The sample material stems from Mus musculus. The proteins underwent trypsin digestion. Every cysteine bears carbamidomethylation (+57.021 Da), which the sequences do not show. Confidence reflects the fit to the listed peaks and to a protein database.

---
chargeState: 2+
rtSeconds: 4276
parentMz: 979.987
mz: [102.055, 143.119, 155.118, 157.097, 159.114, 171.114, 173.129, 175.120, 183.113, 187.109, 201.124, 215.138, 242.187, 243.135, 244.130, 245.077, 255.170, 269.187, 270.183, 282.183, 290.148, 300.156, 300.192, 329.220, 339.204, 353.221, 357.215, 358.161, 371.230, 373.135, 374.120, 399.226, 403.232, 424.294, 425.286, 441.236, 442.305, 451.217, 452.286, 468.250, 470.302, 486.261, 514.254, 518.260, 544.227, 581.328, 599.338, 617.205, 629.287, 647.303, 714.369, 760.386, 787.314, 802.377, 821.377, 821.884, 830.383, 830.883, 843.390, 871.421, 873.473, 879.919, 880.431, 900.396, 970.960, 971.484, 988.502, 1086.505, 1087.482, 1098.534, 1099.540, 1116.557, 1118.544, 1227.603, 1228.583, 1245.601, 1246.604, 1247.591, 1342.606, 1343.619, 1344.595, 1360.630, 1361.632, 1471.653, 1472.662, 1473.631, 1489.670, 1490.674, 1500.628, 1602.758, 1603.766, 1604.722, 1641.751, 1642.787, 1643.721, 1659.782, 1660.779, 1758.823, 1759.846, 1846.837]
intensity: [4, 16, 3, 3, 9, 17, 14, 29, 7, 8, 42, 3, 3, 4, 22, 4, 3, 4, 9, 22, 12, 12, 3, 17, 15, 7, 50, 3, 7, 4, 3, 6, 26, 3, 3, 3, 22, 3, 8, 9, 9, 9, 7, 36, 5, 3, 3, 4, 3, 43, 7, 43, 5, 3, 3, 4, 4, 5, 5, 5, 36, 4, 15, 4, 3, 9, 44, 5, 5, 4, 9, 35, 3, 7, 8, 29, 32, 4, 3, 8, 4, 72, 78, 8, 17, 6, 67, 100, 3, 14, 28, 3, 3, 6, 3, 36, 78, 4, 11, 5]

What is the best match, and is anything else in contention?
* LSVGLEDEQDLLEDLDR	highly likely, 90%

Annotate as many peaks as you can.
175.120 → y(1)
290.148 → y(2)
403.232 → y(3)
518.260 → y(4)
647.303 → y(5)
760.386 → y(6)
873.473 → y(7)
988.502 → y(8)
1116.557 → y(9)
1245.601 → y(10)
1360.630 → y(11)
1489.670 → y(12)
1602.758 → y(13)
1659.782 → y(14)
879.919 → y(15)++
201.124 → b(2)
300.192 → b(3)
357.215 → b(4)
470.302 → b(5)
599.338 → b(6)
714.369 → b(7)
971.484 → b(9)
1086.505 → b(10)
629.287 → y(5)-H2O
1099.540 → y(9)-NH3
1227.603 → y(10)-H2O
1228.583 → y(10)-NH3
1342.606 → y(11)-H2O
1471.653 → y(12)-H2O
821.884 → y(14)-NH3++
871.421 → y(15)-NH3++
183.113 → b(2)-H2O
282.183 → b(3)-H2O
339.204 → b(4)-H2O
452.286 → b(5)-H2O
581.328 → b(6)-H2O
173.129 → a(2)
329.220 → a(4)
442.305 → a(5)
143.119 → int. GL-CO
157.097 → int. VG
159.114 → int. SV-CO
171.114 → int. GL
187.109 → int. SV
215.138 → int. LE-CO
243.135 → int. LE
244.130 → int. SVG
245.077 → int. ED
270.183 → int. VGL
300.156 → int. GLE
358.161 → int. LED
373.135 → int. DEQ
374.120 → int. EDE
399.226 → int. VGLE
102.055 → imm(E)
1246.604 → y(10) iso1
1361.632 → y(11) iso1
1490.674 → y(12) iso1

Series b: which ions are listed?
b2, b3, b4, b5, b6, b7, b9 and b10.

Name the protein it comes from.
Cystathionine gamma-lyase (Cth, Q8VCN5), residues 375 to 391.